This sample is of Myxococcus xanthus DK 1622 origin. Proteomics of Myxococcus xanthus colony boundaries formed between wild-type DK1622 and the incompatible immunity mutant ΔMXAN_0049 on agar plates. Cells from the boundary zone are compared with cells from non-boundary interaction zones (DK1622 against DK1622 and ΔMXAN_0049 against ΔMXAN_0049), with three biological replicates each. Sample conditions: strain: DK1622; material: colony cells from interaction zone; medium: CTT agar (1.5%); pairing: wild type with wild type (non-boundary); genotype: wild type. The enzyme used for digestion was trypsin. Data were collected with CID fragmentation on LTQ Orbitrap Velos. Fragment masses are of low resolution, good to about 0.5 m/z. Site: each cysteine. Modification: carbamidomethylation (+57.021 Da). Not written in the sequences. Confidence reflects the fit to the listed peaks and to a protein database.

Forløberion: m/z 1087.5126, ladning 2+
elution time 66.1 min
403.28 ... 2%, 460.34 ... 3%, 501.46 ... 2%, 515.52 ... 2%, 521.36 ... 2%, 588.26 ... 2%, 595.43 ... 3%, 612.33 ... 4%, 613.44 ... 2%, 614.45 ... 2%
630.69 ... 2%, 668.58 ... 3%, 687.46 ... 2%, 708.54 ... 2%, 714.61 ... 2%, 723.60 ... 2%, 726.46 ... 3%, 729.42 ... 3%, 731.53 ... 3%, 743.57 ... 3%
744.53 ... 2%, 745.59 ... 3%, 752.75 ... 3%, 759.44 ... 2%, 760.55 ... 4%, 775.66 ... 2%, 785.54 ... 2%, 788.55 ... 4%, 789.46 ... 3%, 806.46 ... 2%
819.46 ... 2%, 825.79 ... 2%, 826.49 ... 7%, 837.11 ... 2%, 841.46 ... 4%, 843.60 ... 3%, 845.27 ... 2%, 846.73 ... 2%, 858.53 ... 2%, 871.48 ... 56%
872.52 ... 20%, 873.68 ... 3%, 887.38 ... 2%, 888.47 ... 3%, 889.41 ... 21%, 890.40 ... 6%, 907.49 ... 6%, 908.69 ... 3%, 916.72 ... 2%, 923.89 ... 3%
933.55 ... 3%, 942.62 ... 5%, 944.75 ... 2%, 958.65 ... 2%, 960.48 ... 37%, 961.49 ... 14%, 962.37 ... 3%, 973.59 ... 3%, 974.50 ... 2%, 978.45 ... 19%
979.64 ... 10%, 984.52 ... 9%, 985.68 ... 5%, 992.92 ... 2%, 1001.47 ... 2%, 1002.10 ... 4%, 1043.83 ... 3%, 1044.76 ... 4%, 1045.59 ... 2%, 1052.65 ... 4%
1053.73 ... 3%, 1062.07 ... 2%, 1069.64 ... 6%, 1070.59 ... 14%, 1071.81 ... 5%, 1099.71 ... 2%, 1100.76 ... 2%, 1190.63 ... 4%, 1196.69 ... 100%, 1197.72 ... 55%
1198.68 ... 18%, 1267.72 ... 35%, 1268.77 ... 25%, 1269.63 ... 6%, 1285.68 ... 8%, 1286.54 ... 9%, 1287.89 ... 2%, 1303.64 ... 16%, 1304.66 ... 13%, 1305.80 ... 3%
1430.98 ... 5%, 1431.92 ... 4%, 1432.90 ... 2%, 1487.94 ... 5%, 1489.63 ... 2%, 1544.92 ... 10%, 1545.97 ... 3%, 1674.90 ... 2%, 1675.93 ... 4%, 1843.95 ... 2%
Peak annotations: 460.34 y4+ | 871.48 y8+ | 984.52 y9+ | 1099.71 y10+ | 1196.69 y11+ | 1267.72 y12+ | 1487.94 y14+ | 1544.92 y15+ | 687.46 b8+ | 907.49 b10+ | 978.45 b11+ | 1190.63 b13+ | 1303.64 b14+ | 1843.95 b19+ | 612.33 b7-H2O+ | 726.46 b9-H2O+ | 889.41 b10-H2O+ | 960.48 b11-H2O+ | 1285.68 b14-H2O+ | 872.52 y8+ 13C | 961.49 b11-H2O+ 13C | 979.64 b11+ 13C | 985.68 y9+ 13C | 1197.72 y11+ 13C | 1268.77 y12+ 13C | 1304.66 b14+ 13C | 1545.97 y15+ 13C
Peptide call: ATGVGDEGGYAPDLPANEEALK
Posterior probability: 99%
Error: -3.2 ppm
Intensity explained: 66%
Bonds covered: 9 of 21
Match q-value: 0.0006
Protein's organism: Myxococcus xanthus
Order not shown by the fragments: A1-E7, G9-Y10, P15-E18, A20-K22